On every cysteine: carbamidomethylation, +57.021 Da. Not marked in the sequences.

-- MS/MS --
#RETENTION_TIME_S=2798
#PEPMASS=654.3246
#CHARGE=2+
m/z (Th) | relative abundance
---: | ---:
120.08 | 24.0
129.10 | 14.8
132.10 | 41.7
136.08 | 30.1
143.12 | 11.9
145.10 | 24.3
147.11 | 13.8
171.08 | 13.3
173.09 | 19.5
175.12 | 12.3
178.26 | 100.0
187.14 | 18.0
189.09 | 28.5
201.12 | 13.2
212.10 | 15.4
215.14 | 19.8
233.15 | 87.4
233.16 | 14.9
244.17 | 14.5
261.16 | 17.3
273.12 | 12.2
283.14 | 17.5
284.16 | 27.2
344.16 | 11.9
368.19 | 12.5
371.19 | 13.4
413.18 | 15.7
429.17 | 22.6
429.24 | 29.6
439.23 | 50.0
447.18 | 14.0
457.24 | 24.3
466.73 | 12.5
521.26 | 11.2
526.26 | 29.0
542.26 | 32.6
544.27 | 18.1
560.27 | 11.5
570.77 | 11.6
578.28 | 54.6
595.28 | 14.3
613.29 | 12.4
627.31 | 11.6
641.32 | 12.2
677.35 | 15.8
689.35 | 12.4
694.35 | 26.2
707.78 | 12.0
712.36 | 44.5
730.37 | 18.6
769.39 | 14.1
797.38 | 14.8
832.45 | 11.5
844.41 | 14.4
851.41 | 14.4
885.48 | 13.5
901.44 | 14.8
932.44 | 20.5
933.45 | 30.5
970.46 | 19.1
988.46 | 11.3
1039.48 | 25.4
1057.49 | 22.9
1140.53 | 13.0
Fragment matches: 132.10 [y1] | 233.15 [y2] | 521.26 [y6] | 578.28 [y7] | 677.35 [y8] | 851.41 [y10] | 173.09 [b2] | 344.16 [b5] | 457.24 [b6] | 544.27 [b7] | 730.37 [b9] | 844.41 [b11] | 901.44 [b12] | 988.46 [b13] | 215.14 [y2-H2O] | 560.27 [y7-H2O] | 212.10 [b3-H2O] | 439.23 [b6-H2O] | 526.26 [b7-H2O] | 613.29 [b8-H2O] | 712.36 [b9-H2O] | 769.39 [b10-H2O] | 970.46 [b13-H2O] | 1057.49 [b14-H2O] | 145.10 [a2] | 429.24 [a6] | 171.08 [internal ST-H2O] | 189.09 [internal ST] | 201.12 [internal LS] | 273.12 [internal TGGG]
Proposed peptide: ATGGGLSSVGGGSSTI
Reliability: almost certain
Not ruled out: none
Mass error: -1.4 ppm | Intensity explained: 52% | Measured neutral mass: 1306.635 Da | Peptide ends: one end was not made by the enzyme | Stretches of unproven order: A1-T2

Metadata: Proteins were subjected to digestion with trypsin. Fragmentation: HCD; instrument: Orbitrap Fusion Lumos.